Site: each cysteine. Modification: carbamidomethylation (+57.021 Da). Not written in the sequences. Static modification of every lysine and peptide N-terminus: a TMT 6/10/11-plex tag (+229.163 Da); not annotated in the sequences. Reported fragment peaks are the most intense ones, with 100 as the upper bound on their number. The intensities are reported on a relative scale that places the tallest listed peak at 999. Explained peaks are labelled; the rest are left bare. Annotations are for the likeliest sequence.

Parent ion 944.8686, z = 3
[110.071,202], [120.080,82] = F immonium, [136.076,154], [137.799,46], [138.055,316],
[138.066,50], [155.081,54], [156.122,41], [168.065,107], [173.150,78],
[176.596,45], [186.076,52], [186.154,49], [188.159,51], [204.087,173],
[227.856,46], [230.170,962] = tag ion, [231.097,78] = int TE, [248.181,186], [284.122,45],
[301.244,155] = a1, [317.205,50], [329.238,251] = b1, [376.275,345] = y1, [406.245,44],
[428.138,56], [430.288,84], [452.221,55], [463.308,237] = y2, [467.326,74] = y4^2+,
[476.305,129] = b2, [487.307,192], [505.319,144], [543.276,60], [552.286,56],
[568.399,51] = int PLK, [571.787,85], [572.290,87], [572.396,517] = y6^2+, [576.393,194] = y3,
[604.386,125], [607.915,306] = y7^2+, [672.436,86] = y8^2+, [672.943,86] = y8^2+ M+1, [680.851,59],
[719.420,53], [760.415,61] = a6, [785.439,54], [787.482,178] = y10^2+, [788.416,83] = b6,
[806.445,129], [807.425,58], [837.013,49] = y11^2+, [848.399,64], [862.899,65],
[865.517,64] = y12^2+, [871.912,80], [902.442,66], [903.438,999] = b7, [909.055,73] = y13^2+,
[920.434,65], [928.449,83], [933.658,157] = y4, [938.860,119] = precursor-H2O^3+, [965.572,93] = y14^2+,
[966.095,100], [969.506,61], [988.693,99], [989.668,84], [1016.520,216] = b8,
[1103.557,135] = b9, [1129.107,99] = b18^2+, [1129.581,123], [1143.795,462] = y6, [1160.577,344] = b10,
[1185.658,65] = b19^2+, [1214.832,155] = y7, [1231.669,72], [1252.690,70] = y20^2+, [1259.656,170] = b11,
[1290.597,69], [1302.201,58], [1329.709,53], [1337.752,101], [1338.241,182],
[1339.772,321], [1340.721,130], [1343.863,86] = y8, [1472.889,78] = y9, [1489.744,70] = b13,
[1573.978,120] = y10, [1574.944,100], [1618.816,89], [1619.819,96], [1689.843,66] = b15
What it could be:
- VFSN[Ammonia-loss]GADLSGVTEEAPLKLSK [70%]
Precursor neutral mass: 2831.584 Da

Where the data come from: Sample organism: Homo sapiens. Recorded for this sample: material: vitreous humor. For digestion, trypsin was used. Acquisition: HCD on Orbitrap Exploris 480.